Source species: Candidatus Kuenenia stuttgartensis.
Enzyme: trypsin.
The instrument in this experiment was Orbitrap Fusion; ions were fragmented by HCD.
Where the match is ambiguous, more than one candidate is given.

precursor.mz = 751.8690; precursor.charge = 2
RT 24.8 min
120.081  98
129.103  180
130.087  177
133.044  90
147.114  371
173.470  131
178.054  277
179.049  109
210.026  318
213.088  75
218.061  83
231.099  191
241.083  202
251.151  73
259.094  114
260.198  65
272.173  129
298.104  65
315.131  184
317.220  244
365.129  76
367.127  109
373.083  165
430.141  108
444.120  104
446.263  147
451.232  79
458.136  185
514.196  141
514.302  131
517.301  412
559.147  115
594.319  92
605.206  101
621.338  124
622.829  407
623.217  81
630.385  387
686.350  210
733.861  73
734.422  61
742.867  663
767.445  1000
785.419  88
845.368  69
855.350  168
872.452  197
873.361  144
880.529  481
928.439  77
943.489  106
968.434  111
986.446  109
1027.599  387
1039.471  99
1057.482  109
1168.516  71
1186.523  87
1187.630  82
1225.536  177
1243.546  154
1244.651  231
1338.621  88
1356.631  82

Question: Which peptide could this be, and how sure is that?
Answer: EEGC(+57.02)FIHLAEGIK (prob. 0.99)

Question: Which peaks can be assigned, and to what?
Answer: imm. F = 120.081 | y1-18 = 129.103 | y1-17 = 130.087 | imm. C(cam) = 133.044 | y1 = 147.114 | int GC(+57.02) = 218.061 | a2 = 231.099 | b2-18 = 241.083 | int IH = 251.151 | b2 = 259.094 | y2 = 260.198 | b3-18 = 298.104 | y3 = 317.220 | int GC(+57.02)F = 365.129 | y4 = 446.263 | int HLAE = 451.232 | b4-18 = 458.136 | y9(2+) = 514.302 | y5 = 517.301 | y10(2+) = 594.319 | b5-18 = 605.206 | y11(2+) = 622.829 | b5 = 623.217 | y6 = 630.385 | prec-18(2+) = 742.867 | y7 = 767.445 | a7 = 845.368 | b7-18 = 855.350 | b7 = 873.361 | y8 = 880.529 | b8-18 = 968.434 | b8 = 986.446 | y9 = 1027.599 | b9-18 = 1039.471 | b9 = 1057.482 | b10-18 = 1168.516 | b10 = 1186.523 | y10 = 1187.630 | b11-18 = 1225.536 | b11 = 1243.546 | y11 = 1244.651 | b12-18 = 1338.621 | b12 = 1356.631

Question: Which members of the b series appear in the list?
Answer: b2, b5, b7, b8, b9, b10, b11 and b12.

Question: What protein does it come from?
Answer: Similar to NADH oxidase (kustd1906, Q1PZY3, Kuenenia stuttgartiensis), residues 290 to 302; the same sequence is also encoded elsewhere (other genes: 2).